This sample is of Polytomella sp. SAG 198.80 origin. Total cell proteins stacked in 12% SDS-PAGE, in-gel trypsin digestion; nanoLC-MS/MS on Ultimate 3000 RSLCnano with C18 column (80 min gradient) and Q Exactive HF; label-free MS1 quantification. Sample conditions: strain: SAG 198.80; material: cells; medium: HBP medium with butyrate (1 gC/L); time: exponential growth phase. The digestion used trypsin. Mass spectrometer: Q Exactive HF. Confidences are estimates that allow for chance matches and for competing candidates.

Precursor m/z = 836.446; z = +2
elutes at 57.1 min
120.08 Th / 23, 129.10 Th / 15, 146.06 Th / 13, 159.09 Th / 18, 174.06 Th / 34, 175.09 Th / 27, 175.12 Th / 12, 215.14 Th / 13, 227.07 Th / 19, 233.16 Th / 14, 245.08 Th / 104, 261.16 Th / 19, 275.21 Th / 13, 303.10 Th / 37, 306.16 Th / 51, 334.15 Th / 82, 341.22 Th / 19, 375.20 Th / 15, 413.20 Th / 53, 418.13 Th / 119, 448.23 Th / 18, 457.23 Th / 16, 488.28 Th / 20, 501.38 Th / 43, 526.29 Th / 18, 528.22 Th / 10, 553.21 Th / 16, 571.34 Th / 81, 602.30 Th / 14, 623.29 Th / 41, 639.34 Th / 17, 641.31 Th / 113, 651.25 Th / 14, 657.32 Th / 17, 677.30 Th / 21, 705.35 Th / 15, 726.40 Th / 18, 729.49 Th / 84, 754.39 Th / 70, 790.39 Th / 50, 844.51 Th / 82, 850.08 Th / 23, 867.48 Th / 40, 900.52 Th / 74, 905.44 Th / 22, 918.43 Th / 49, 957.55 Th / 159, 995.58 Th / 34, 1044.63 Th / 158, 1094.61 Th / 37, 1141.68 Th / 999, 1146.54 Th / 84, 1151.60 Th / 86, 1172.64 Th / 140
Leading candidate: (ac)-MEDLPSLDLDLLKK
Estimated confidence: 99%
Lower-ranked matches: none close
Formula: C74H126N16O25S; Matched intensity: 61%; Bonds covered: 9 of 13; Protein match: Eukaryotic translation initiation factor 2 subunit beta (PPAR00522_LOCUS9872, A0A7S0V415); Neutral mass: 1670.877 Da; Order taken from the database: S6-L7, L9-D10
Annotated peaks: y10 at 1141.68, y9 at 1044.63, b3 at 418.13, internal PSLDLD at 641.31, internal ED at 245.08, y6 at 729.49, y7 at 844.51, y10 2+ at 571.34, b13-H2O 2+ at 754.39, internal DLPS at 413.20, y4 at 501.38, b2 at 303.10, b1 at 174.06, internal ED-H2O at 227.07, internal PSLDL at 526.29, internal LDLD at 457.23, y1-H2O at 129.10, a1 at 146.06, y2 at 275.21